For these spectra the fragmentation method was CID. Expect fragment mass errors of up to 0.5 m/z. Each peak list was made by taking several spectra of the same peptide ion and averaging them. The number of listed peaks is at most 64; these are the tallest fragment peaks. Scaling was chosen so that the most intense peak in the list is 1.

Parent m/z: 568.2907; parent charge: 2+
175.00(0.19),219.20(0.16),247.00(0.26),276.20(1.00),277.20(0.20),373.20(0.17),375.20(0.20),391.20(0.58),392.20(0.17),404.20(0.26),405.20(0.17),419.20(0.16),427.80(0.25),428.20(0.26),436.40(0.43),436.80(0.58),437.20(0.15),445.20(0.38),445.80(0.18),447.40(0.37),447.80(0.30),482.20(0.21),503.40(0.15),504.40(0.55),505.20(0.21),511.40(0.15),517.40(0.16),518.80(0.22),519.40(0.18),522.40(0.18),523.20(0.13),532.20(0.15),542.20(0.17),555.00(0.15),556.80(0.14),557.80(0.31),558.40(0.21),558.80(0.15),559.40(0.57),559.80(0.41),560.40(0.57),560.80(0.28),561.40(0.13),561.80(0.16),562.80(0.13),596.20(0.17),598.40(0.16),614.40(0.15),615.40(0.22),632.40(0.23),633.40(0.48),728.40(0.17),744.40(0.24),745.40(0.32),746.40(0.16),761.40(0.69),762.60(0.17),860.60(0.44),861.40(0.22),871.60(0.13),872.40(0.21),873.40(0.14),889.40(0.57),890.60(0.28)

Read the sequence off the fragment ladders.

The precursor at m/z 568.2907 with charge 2+ has a neutral mass of 1134.567 Da.

y ladder, starting at 19.018 for water plus a proton, read from the C-terminus:
y1 175.00: +155.98 = R
y2 276.20: +101.20 = T
y3 391.20: +115.00 = D
y4 504.40: +113.20 = L/I
y5 633.40: +129.00 = E
y6 761.40: +128.00 = K/Q
y7 889.40: +128.00 = K/Q
Last y ion to whole peptide (MH+): 246.17 = perhaps D + M, or F + V, or M(+15.99) + V (order unknown)

b ions: N-terminus first, starting mass one proton (1.007):
b2 247.00: +245.99 = perhaps D + M, or F + V, or M(+15.99) + V (order unknown)
b3 375.20: +128.20 = K/Q
b4 503.40: +128.20 = K/Q
b5 632.40: +129.00 = E
b6 745.40: +113.00 = L/I
b7 860.60: +115.20 = D
Gap from the last b ion to MH+ - H2O: 256.96 = perhaps A + W, or E + K/Q, or R + T (order unknown)

Combined: <245.99>(K/Q)(K/Q)ELDTR. These steps give only the mass of each gap. Each L may be isoleucine.

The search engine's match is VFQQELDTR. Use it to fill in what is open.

Gap 245.99 -> VF (246.137)
Calculated mass 1134.567 Da; observed 1134.567 Da.

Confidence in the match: 99%
Interpreted peaks: 175.00: y1; 276.20: y2; 391.20: y3; 504.40: y4; 633.40: y5; 761.40: y6; 889.40: y7; 445.20: y7^2; 518.80: y8^2; 247.00: b2; 375.20: b3; 503.40: b4; 632.40: b5; 745.40: b6; 860.60: b7; 744.40: y6-17; 872.40: y7-17; 614.40: b5-18; 728.40: b6-17; 219.20: a2; 615.40: b5-17 or y5-18; 559.40: parent-18^2; 392.20: y3 M+1; 505.20: y4 M+1; 746.40: b6 M+1; 762.60: y6 M+1; 861.40: b7 M+1; 873.40: y7-17 M+1; 890.60: y7 M+1